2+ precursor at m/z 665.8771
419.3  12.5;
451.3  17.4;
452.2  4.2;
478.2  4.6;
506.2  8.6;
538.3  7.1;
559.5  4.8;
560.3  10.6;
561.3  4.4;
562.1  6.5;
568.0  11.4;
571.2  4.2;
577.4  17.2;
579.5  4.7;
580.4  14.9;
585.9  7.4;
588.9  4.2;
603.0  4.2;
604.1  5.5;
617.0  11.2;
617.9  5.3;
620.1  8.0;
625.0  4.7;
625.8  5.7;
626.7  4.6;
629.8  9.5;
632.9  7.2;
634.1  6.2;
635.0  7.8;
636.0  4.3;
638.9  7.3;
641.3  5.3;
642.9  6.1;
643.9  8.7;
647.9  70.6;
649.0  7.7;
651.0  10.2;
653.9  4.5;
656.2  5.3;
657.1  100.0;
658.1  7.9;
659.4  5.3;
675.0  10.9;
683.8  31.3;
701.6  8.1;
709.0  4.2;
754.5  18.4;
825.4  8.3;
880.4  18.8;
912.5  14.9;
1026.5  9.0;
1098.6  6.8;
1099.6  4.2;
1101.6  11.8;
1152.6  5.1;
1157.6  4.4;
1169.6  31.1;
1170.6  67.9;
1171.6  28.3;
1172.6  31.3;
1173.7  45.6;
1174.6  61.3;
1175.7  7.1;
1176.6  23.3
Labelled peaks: 451.3 [y1 +K(+304.21)] | 580.4 [y2 +E] | 754.5 [y4 +SS] | 825.4 [y5 +A] | 912.5 [y6 +S] | 419.3 [b1 +(+304.21)-N] | 506.2 [b2 +S] | 577.4 [b3 +A] | 880.4 [b6 +SSE] | 560.3 [b3-NH3] | 478.2 [a2] | 657.1 [p-H2O++] | 452.2 [y1 isotope] | 561.3 [b3-NH3 isotope]
Sequence: (+304.21)-NSASSEK(+304.21)
Match confidence: strong, 95%
Elemental formula: C43[13C]14H97N11[15N]4O20
Error: +0.8 ppm
Protein: E3 ubiquitin-protein ligase RBBP6 (RBBP6, Q7Z6E9)
Taxon: Homo sapiens
Measured neutral mass: 1329.740 Da
Residues the ladder does not order: none

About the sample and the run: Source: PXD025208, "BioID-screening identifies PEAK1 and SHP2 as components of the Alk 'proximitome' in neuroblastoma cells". Sample: Homo sapiens. The sample: strain: neuroblastoma cell line expressing inducible ALK-BirA*; material: cells; extract: streptavidin pull-down of biotinylated proteins. The proteins had been digested by trypsin. MS instrument: Orbitrap Fusion Lumos | fragmentation: CID. Low-resolution MS/MS; allow 0.5 m/z on fragment masses.